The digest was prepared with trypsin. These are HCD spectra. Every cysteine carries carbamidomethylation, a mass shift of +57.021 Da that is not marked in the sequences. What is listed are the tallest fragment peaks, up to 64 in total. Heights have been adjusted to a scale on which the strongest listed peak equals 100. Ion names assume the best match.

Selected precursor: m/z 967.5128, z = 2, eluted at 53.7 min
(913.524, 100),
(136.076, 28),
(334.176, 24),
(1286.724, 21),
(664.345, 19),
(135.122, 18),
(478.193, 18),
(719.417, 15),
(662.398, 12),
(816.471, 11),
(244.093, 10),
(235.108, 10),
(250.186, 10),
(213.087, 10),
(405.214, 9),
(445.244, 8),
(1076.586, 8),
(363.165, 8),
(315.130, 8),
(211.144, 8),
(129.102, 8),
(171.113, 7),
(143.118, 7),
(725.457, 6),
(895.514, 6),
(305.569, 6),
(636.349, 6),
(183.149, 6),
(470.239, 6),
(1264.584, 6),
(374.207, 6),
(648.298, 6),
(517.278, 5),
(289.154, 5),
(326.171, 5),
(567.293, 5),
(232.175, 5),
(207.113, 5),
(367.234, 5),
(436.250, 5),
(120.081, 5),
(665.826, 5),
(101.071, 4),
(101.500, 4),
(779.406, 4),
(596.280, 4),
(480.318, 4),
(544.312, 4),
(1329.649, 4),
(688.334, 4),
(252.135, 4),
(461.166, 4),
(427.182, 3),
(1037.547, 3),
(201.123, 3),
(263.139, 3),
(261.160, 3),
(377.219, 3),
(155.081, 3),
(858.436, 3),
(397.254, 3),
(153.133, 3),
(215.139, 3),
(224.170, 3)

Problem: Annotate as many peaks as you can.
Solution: y9 913.524, imm(Y) 136.076, b3 334.176, y12 1286.724, y1-H2O 135.122, int. YAQD 478.193, y7 719.417, y6 662.398, y8 816.471, int. QD 244.093, int. YA 235.108, y2 250.186, int. DP 213.087, b4 405.214, y10 1076.586, int. YAQ 363.165, int. AQD 315.130, int. PL 211.144, b2 171.113, a2 143.118, int. PL-CO 183.149, int. PLY 374.207, b6 648.298, int. PPGPPA 517.278, int. DPL 326.171, int. PGPPAF 567.293, y2-H2O 232.175, int. YA-CO 207.113, imm(F) 120.081, imm(Q) 101.071, int. PPG 252.135, int. VY 263.139, a4 377.219, int. PG 155.081, b8 858.436, y3 397.254, y1 153.133

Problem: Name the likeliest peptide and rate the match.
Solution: AVYAQDPLYPPGPPAFPK(+6)
Estimated confidence: 0.99
Other contenders: none found

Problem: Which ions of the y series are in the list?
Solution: y1, y2, y3, y6, y7, y8, y9, y10 and y12.

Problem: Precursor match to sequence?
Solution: Taking 967.5113 as the calculated m/z, the error equals +1.5 ppm.